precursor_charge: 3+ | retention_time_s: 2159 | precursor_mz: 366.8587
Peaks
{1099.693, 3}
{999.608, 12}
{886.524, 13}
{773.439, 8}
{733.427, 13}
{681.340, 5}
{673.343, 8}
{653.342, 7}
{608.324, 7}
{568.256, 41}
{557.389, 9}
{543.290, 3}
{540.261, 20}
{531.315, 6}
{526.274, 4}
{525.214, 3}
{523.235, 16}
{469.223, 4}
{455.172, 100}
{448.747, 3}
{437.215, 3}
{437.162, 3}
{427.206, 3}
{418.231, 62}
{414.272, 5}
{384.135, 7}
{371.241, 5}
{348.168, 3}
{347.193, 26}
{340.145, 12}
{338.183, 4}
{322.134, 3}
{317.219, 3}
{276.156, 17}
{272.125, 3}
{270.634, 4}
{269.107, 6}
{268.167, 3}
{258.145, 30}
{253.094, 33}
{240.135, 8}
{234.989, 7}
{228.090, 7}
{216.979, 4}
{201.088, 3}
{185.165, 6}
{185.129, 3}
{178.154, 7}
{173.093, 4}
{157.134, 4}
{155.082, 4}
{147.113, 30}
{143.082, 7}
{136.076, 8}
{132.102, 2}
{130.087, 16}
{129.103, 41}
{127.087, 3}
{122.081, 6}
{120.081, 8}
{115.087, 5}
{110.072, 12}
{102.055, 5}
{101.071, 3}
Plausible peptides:
#1 AMHDIIAAEK, 99%
Modifications: none
Theoretical neutral mass: 1097.5539 Da
Intensity explained: 72%
Cleavages seen: 8 of 9
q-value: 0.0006
Protein match: DNA-dependent protein kinase catalytic subunit (PRKDC, P78527)
Precursor neutral mass: 1097.554 Da
Order not fixed by the main ion series: A1-M2
Peak assignments: {"102.055": "imm E", "110.072": "imm H", "115.087": "internal-AA-CO", "129.103": "y1-H2O", "130.087": "y1-NH3", "143.082": "internal-AA", "147.113": "y1", "157.134": "internal-IA-CO", "173.093": "internal-AE-CO", "185.129": "internal-IA", "201.088": "internal-AE", "228.090": "b4++", "253.094": "internal-HD", "258.145": "y2-H2O", "269.107": "internal-MH", "272.125": "internal-AAE", "276.156": "y2", "322.134": "b3-H2O", "340.145": "b3", "347.193": "y3", "384.135": "internal-MHD", "418.231": "y4", "437.162": "b4-H2O", "448.747": "y8++", "455.172": "b4", "531.315": "y5", "540.261": "a5", "568.256": "b5", "653.342": "a6", "681.340": "b6"}

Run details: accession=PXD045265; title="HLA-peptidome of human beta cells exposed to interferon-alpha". Organism(s): Homo sapiens. The sample: strain: ECN90 beta-cell line; material: pancreatic beta cells; treatment: interferon-alpha; fraction: odd HPLC fractions pool. The peptides went into the measurement without being digested by a protease. The mass spectrometer used for acquisition was Q Exactive HF.